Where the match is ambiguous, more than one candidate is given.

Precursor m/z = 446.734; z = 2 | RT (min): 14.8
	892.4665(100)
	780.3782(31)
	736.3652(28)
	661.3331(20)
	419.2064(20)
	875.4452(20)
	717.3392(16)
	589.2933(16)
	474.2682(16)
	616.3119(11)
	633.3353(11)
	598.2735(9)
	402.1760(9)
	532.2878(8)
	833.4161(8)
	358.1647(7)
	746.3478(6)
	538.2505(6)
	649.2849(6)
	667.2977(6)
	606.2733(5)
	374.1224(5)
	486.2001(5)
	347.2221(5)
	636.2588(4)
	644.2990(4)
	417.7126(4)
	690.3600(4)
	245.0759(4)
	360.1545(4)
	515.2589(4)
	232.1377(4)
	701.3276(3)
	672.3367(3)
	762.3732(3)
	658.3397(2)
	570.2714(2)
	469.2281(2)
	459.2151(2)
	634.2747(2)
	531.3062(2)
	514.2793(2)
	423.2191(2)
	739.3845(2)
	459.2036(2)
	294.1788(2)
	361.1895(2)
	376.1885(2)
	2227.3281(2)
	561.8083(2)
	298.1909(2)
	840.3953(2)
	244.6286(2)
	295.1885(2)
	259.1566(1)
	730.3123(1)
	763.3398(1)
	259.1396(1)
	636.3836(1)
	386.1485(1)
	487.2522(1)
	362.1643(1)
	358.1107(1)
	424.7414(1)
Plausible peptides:
  RFDIEGR	99%
Backbone bonds with an ion: 5 of 6 | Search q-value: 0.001 | Residues the ladder does not order: G6-R7
Ion assignments: 892.4665 (parent), 736.3652 (y6), 661.3331 (b5), 419.2064 (b3), 589.2933 (y5), 474.2682 (y4), 633.3353 (a5), 402.1760 (b3-NH3), 532.2878 (b4), 358.1647 (int(DIE)), 644.2990 (b5-NH3), 515.2589 (b4-NH3), 232.1377 (y2), 701.3276 (b6-NH3), 514.2793 (b4-H2O), 361.1895 (y3), 376.1885 (int(FDI))

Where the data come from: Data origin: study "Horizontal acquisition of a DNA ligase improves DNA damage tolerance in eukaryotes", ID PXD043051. The sample comes from Adineta vaga. The sample: material: whole animal soluble protein extract. The digestion used trypsin. Instrument = timsTOF Pro.